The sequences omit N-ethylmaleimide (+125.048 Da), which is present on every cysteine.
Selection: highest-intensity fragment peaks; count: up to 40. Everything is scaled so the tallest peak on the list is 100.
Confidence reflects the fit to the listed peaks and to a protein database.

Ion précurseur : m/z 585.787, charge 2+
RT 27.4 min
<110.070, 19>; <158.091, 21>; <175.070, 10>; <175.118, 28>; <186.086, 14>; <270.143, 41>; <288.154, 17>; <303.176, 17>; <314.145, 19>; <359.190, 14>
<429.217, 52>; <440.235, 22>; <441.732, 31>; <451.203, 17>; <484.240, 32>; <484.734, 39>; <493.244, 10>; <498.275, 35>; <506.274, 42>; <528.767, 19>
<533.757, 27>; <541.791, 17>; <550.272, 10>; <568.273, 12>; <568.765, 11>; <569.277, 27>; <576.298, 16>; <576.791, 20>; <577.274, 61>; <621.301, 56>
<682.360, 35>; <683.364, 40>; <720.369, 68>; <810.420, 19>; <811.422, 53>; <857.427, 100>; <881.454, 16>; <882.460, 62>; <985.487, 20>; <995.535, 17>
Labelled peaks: 175.118: y1 +R, 506.274: y4 +MSI, 621.301: y5 +D, 720.369: y6 +V, 857.427: y7 +H, 429.217: y7++, 985.487: y8 +Q, 493.244: y8++, 528.767: y9++ +A, 186.086: b2 +NA, 314.145: b3 +Q, 451.203: b4 +H, 550.272: b5 +V, 484.240: y8-H2O++, 484.734: y8-NH3++, 158.091: a2, 577.274: precursor-NH3++, 110.070: Imm-H
Top hit: NAQHVDMSIR (near certain)
Elemental formula: C47H79N17O16S
Calculated monoisotopic mass: 1169.5611 Da
Intensity explained: 53%
Cleavages seen: 7 of 9
Order taken from the database: M7-I9
Likely co-fragmented peptide: SSLAQLEHQR, charge 2, m/z 584.81; its peaks: 175.070: b2, 288.154: b3, 303.176: y2, 359.190: b4, 440.235: y3, 569.277: y4, 682.360: y5, 810.420: y6, 881.454: y7

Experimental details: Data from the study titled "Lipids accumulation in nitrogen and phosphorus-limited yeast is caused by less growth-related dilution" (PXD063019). Species listed for the study: Yarrowia lipolytica and Rhodotorula toruloides. The sample: strain: IFO0880; material: cells; method: label-free data-dependent acquisition, Orbitrap Fusion Lumos. Protease: trypsin. The experiment used HCD for fragmentation.